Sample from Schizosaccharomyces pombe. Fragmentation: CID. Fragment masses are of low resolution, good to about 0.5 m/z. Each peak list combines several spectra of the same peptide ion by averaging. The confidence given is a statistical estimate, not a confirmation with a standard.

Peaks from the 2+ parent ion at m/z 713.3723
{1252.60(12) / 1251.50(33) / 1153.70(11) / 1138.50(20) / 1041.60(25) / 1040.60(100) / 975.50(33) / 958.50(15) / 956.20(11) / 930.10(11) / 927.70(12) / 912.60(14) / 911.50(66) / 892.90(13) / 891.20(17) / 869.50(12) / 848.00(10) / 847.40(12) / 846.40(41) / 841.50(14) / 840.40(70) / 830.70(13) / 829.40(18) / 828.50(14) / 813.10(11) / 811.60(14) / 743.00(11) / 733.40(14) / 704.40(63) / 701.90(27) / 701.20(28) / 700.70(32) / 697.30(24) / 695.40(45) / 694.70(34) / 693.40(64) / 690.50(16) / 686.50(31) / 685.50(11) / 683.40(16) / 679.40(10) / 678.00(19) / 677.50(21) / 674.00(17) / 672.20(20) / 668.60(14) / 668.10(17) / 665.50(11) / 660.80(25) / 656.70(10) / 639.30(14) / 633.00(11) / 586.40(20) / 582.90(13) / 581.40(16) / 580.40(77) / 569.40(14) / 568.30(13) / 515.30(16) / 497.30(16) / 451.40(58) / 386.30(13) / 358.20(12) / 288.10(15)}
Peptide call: ASNIEAFLEYLR
Confidence: 99%
Also possible: none found
Modified residues: none
Molecular formula: C65H100N16O20
Matched intensity: 61%
Protein match: tRNA endonuclease vms1 (vms1, O74977)
Location: 403-414
Fragment matches: {"y2": 288.10, "a4": 358.20, "b4": 386.30, "y3": 451.40, "b5-H2O": 497.30, "b5": 515.30, "b6-H2O": 568.30, "y4": 580.40, "y4 isotope": 581.40, "b6": 586.40, "y11++": 678.00, "y5": 693.40, "p-H2O++": 704.40, "b7": 733.40, "b8-H2O": 828.50, "b8-NH3": 829.40, "y6": 840.40, "y6 isotope": 841.50, "b8": 846.40, "b8 isotope": 847.40, "y7": 911.50, "y7 isotope": 912.60, "b9-NH3": 958.50, "b9": 975.50, "y8": 1040.60, "y8 isotope": 1041.60, "b10": 1138.50, "y9": 1153.70, "b11": 1251.50, "b11 isotope": 1252.60}